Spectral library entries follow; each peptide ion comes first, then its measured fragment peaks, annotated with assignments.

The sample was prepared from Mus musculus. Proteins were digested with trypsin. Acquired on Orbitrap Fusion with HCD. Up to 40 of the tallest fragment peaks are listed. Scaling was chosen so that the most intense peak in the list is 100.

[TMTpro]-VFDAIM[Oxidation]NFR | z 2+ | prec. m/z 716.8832
  120.08(10) "Imm-F"
  136.08(5)
  158.09(5) "y1-NH3"
  173.50(41)
  175.12(20) "y1"
  230.17(8)
  233.18(5)
  305.22(12) "cleaved tag"
  404.28(12) "b1"
  433.22(4)
  451.32(15)
  477.12(5)
  508.34(6)
  564.31(13)
  638.38(4) "a3"
  649.37(15)
  656.85(5)
  666.38(16) "b3"
  679.34(8)
  684.88(100) "precursor-CH4SO++"
  703.39(36) "y6-CH4SO"
  737.42(17) "b4"
  767.39(5) "y6"
  822.51(10) "a5"
  850.50(7) "b5"
  868.44(9)
  951.45(4)
  952.44(5)
  965.49(10) "y8-CH4SO"
  1190.60(7)
  1206.62(8)
  1207.62(26)
  1208.62(28)
  1211.63(20)
  1213.64(26)
  1270.61(14)
  1272.76(4)
  1275.62(8)
  1276.63(10)
  1277.63(12)
Conf.: 99%

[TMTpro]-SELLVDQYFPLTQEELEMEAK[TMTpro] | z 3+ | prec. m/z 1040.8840
  138.06(12)
  149.53(16)
  149.54(19)
  149.54(36)
  149.55(44)
  149.56(100)
  149.58(45)
  149.59(31)
  149.59(16)
  173.50(28)
  213.50(12)
  305.21(17) "cleaved tag"
  310.25(13)
  363.67(12)
  409.25(15)
  436.26(13)
  451.32(38) "y1"
  475.29(12)
  477.30(14)
  522.36(30) "y2"
  545.00(12)
  626.85(12)
  634.38(20) "b3"
  640.37(48)
  648.35(17)
  651.40(21) "y3"
  747.46(18) "b4"
  775.76(17)
  775.86(16)
  836.49(20)
  846.53(24) "b5"
  911.48(15) "y5"
  961.56(29) "b6"
  963.48(18)
  1089.62(23) "b7"
  1212.40(13)
  1252.69(13) "b8"
  1399.76(20) "b9"
  1516.72(19)
  1805.77(13)
Conf.: 99%

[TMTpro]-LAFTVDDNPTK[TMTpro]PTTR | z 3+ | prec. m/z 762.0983
  110.07(16)
  136.08(11)
  173.50(100)
  175.12(15) "y1"
  230.17(13)
  242.15(9)
  305.22(31) "cleaved tag"
  339.21(10)
  388.29(22)
  390.31(12) "a1"
  404.29(10)
  416.23(12)
  418.30(26) "b1"
  420.24(23)
  451.32(60)
  467.25(9)
  474.27(21) "y4"
  489.34(14) "b2"
  550.39(11)
  552.84(10) "y7++"
  566.35(9)
  580.37(18)
  609.86(28) "y8++"
  630.01(11)
  636.41(13) "b3"
  651.44(14)
  667.38(19) "y9++"
  677.42(36)
  679.43(11)
  694.40(9)
  737.45(12) "b4"
  744.92(11)
  934.00(16) "y14++"
  1061.58(16)
  1062.08(37)
  1066.58(18) "b7"
  1069.45(11)
  1104.67(24) "y7"
  1218.71(13) "y8"
  1448.77(13) "y10"
Conf.: 99%